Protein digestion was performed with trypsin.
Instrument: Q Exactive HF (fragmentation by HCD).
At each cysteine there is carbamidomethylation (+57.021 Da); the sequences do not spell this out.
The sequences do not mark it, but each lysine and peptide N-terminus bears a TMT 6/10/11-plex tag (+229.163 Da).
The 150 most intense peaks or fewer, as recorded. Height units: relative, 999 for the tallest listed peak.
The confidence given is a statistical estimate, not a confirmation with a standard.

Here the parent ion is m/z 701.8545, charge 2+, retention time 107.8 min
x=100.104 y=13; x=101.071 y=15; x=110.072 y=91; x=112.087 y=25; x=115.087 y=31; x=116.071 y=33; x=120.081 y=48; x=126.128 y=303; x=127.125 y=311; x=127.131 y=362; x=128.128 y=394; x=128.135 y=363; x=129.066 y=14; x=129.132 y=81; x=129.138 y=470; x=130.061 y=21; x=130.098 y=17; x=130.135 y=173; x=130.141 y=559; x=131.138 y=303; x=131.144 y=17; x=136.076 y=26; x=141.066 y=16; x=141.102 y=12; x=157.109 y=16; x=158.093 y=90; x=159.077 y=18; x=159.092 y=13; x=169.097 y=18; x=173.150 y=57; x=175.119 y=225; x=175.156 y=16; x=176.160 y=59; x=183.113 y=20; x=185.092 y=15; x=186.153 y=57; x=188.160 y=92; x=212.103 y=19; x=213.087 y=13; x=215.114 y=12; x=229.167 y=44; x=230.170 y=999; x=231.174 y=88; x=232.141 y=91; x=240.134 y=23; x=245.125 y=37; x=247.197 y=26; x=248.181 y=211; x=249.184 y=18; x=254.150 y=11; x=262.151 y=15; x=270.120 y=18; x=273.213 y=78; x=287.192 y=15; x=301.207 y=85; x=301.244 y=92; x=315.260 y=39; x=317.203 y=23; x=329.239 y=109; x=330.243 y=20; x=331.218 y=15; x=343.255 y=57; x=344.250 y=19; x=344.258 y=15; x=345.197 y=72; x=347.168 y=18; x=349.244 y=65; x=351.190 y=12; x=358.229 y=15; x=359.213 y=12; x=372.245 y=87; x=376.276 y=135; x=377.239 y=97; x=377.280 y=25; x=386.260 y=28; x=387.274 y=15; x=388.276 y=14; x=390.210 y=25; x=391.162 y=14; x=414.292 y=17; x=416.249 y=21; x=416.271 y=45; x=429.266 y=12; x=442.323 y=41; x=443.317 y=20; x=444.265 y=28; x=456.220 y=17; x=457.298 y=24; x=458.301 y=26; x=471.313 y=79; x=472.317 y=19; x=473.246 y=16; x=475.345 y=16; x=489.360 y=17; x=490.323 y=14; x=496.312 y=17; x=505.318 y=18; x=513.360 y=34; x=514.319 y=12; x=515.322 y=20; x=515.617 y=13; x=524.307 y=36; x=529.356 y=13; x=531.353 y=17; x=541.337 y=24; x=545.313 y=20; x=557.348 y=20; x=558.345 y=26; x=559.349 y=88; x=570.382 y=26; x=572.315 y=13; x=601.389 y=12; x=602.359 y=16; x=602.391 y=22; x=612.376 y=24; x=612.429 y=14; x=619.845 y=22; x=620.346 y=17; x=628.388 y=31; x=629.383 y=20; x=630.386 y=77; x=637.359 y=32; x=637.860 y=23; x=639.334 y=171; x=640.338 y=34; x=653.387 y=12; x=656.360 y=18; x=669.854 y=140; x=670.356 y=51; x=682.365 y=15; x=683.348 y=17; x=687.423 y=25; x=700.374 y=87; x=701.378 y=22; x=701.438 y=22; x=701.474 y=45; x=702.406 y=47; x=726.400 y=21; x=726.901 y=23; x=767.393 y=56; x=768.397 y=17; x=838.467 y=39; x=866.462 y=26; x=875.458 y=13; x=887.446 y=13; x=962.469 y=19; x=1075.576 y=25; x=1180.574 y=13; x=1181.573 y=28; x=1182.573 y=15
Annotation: y1 = 175.119, y2 = 262.151, y4 = 390.210, b1 = 377.239, b2 = 524.307, b3 = 639.334, b4 = 767.393, b5 = 866.462, y1-H2O = 157.109, y1-NH3 = 158.093, y2-NH3 = 245.125, y5-CH4SO = 473.246, y6-CH4SO = 572.315, y7-CH4SO = 700.374, y9-CH4SO = 962.469, a1 = 349.244, a2 = 496.312, a5 = 838.467, precursor-CH4SO²⁺ = 669.854, Imm-Q = 101.071, Imm-R-NH3 = 112.087, Imm-F = 120.081, tag ion = 230.170, reporter = 126.128, reporter = 127.125, reporter = 127.131, reporter = 128.128, reporter = 128.135, reporter = 129.132, reporter = 129.138, reporter = 130.135, reporter = 130.141, reporter = 131.138, reporter = 131.144, tag ion iso1 = 231.174, b3 iso1 = 640.338, precursor-CH4SO²⁺ iso1 = 670.356, y7-CH4SO iso1 = 701.378, b4 iso1 = 768.397
Interpretation: FFDQVM[+15.9949]GASR [99%]
PTMs: oxidation on M6 | Formula: C59[13C]4H96N15[15N]O18S | Monoisotopic mass: 1401.6914 Da | Error: +2.2 ppm | Explained intensity: 62% | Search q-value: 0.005 | Stretches of unproven order: G7-A8